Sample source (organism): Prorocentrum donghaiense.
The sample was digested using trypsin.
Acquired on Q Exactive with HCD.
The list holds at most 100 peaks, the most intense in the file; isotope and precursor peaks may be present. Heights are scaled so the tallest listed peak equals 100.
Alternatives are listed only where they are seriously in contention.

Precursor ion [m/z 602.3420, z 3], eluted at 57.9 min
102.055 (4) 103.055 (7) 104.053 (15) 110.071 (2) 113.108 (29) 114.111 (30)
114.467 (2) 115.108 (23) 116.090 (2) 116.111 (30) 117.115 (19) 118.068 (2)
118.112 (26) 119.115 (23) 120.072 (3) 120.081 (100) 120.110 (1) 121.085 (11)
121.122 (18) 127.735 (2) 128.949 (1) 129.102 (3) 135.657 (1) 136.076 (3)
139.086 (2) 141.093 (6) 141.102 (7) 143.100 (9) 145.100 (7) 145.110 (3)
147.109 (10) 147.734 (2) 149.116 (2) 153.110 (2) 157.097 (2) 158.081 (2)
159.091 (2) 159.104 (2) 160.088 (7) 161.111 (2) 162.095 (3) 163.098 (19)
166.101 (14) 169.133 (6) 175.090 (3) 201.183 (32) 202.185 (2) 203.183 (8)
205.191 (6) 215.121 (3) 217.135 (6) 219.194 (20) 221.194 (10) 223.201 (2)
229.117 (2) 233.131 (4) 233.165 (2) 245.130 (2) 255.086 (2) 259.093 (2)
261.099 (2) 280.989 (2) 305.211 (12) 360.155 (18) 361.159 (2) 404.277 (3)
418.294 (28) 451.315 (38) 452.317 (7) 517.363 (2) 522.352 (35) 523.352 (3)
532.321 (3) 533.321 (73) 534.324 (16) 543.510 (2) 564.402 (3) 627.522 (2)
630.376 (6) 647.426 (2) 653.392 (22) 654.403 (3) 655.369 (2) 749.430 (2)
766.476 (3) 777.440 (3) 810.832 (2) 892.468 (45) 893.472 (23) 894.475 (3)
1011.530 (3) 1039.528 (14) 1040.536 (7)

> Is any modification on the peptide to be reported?
Yes, the peptide is modified: an iTRAQ 8-plex tag on the N-terminus and an iTRAQ 8-plex tag on K10.

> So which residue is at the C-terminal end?
K, lysine.

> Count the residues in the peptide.
Residues: 10.

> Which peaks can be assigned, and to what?
ion	m/z
y1	451.315
y2	522.352
y3	653.392
y4	766.476
b1	418.294
b2	533.321
b3	630.376
b4	777.440
b5	892.468
b6	1039.528
int. LM-CO	217.135
int. LM	245.130
int. DPF	360.155
imm(M)	104.053
cleaved tag	305.211
reporter ion	113.108
reporter ion	114.111
reporter ion	115.108
reporter ion	116.111
reporter ion	117.115
reporter ion	118.112
reporter ion	119.115
reporter ion	120.110
reporter ion	121.122
int. DPF M+1	361.159
y1 M+1	452.317
y2 M+1	523.352
b2 M+1	534.324
b5 M+1	893.472
b5 M+2	894.475
b6 M+1	1040.536

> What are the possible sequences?
(itraq8)-LDPFDFLMAK(itraq8)
Confidence: near certain, 99%

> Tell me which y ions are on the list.
y1, y2, y3 and y4.